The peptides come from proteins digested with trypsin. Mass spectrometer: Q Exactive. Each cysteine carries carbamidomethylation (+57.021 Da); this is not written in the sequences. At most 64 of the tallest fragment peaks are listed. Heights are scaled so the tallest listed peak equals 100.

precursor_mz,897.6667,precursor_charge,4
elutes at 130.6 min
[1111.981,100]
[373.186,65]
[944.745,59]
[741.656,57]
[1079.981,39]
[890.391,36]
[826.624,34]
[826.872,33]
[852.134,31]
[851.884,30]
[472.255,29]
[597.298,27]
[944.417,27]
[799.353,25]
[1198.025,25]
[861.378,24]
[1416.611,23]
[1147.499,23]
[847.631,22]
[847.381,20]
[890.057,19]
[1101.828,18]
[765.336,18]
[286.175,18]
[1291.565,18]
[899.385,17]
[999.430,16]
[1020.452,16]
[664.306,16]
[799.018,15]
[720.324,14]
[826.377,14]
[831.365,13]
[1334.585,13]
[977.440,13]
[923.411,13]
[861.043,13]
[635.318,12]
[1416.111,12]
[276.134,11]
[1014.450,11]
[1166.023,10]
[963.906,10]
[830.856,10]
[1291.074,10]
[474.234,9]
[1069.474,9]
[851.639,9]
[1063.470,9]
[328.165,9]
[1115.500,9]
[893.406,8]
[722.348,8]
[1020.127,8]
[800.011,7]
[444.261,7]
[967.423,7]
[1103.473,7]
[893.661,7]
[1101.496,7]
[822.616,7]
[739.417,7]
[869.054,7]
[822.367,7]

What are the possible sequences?
1) IATPFQVYSWTAPQAEHAM(+15.99)DCVRAEDAYTSR | 0.99

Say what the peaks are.
y5 = 597.298 | y11²⁺ = 664.306 | y14²⁺ = 830.856 | y15²⁺ = 899.385 | y16²⁺ = 963.906 | y17²⁺ = 999.430 | y19²⁺ = 1111.981 | y19³⁺ = 741.656 | y20²⁺ = 1147.499 | y20³⁺ = 765.336 | y21²⁺ = 1198.025 | y21³⁺ = 799.018 | y22²⁺ = 1291.074 | y22³⁺ = 861.043 | y23²⁺ = 1334.585 | y23³⁺ = 890.057 | y24²⁺ = 1416.111 | y24³⁺ = 944.417 | y25³⁺ = 977.440 | y26³⁺ = 1020.127 | y28³⁺ = 1101.496 | b3 = 286.175 | y15-H2O²⁺ = 890.391 | y17-CH4SO²⁺ = 967.423 | y19-CH4SO²⁺ = 1079.981 | y19-NH3²⁺ = 1103.473 | y20-CH4SO²⁺ = 1115.500 | y21-CH4SO²⁺ = 1166.023 | b7-H2O = 739.417 | parent-NH3⁴⁺ = 893.406 | int FQ = 276.134 | int PFQ = 373.186 | int PFQV = 472.255 | int TPFQ = 474.234 | int PFQVY = 635.318 | int PFQVYS = 722.348 | y21³⁺ M+1 = 799.353 | y14²⁺ M+1 = 831.365 | y22³⁺ M+1 = 861.378 | parent-NH3⁴⁺ M+1 = 893.661 | y24³⁺ M+1 = 944.745 | y28³⁺ M+1 = 1101.828 | y22²⁺ M+1 = 1291.565 | y24²⁺ M+1 = 1416.611

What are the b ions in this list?
b3.